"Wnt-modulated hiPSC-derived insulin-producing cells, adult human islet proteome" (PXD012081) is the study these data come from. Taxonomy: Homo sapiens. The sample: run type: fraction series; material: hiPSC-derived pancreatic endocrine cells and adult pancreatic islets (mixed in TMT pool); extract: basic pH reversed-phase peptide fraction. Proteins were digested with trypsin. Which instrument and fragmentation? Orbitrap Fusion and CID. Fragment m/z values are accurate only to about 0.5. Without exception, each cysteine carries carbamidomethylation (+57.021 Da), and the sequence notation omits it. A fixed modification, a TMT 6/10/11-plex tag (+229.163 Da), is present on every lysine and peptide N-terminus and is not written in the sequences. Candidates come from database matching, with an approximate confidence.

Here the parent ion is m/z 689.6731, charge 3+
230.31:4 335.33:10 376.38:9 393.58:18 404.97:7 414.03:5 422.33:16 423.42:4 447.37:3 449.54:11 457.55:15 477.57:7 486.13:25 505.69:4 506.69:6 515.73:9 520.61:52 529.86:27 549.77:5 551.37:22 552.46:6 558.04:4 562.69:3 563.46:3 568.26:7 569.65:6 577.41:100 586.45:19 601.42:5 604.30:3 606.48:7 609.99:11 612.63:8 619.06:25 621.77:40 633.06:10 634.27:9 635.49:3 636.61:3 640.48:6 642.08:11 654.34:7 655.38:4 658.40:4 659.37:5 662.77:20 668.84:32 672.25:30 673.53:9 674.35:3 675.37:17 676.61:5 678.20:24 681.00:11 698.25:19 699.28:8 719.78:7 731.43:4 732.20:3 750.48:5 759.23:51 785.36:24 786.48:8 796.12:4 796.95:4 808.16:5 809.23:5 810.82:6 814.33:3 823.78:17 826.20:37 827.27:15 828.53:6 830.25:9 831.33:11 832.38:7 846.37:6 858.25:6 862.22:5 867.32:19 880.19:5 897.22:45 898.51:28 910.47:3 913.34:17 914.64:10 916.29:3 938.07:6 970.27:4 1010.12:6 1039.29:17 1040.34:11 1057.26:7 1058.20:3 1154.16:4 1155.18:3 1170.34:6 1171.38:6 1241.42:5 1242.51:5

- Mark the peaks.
  422.33: y3 | 423.42: y3 isotope | 505.69: y8++ | 520.61: b8-H2O++ | 551.37: y4 | 552.46: y4 isotope | 621.77: b10++ | 642.08: y11++ | 654.34: b4-H2O | 655.38: b4-H2O isotope | 672.25: b4 | 698.25: y5 or y12++ | 759.23: b12++ | 785.36: b5 | 786.48: b5 isotope | 808.16: y6-H2O | 809.23: y6-NH3 | 823.78: b13++ | 826.20: y6 | 827.27: y6 isotope | 867.32: b14++ | 897.22: y7 | 913.34: b6

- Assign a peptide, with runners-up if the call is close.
  - LEEALQGSLAQM[+15.9949]ESCR | 99%

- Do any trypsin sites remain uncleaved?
  No missed sites.

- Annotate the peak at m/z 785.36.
  The ion at m/z 785.36 is b5, corresponding to the first 5 residues (LEEAL), charge 1+.